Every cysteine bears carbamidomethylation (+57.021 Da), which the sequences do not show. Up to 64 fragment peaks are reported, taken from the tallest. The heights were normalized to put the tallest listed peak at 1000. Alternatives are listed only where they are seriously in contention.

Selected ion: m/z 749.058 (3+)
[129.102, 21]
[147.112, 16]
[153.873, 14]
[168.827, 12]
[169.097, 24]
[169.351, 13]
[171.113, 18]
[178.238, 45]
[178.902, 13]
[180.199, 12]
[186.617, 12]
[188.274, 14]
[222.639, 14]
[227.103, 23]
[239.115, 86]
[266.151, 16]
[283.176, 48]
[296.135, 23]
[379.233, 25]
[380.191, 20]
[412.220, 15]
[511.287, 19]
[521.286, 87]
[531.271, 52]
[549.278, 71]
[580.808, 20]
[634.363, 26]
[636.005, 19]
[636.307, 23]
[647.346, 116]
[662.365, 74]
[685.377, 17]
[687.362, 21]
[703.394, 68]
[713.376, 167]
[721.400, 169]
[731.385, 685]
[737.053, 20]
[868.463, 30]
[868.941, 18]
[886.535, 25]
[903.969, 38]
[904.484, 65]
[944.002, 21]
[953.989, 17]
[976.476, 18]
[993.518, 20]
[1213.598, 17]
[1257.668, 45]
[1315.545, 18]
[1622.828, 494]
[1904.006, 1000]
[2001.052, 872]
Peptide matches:
#1 (ac)-TTPPALPHIDRELDLSNTGR [fairly high]
Modifications: acetylation on the N-terminus | Matched intensity: 55% | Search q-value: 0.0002 | Source protein: General transcription factor IIF subunit 2 (LOC113493307, A0A7E5VFI3) | Protein positions: 2-21 | Measured neutral mass: 2244.152 Da | Order not fixed by the main ion series: T1-T2, P7-D10, R11-D14, L15-R20
Labelled peaks:
int(PA) 169.097
b2-H2O+ 227.103
int(PPA) 266.151
int(PPAL) 379.233
y10++ 580.808
y6+ 647.346
y15++ 868.463
y16++ 903.969
y17-NH3++ 944.002
y14+ 1622.828
y17+ 1904.006
y18+ 2001.052

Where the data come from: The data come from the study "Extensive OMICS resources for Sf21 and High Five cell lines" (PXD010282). Species in the dataset: Spodoptera frugiperda and Trichoplusia ni. Sample conditions: strain: High Five; material: cells; extract: tryptic peptides, high pH reversed-phase prefractionated; method: MaxQuant Andromeda peak list, HCD FTMS. Proteins were digested with trypsin. Charge deconvolution was applied to those fragments whose charge was readable.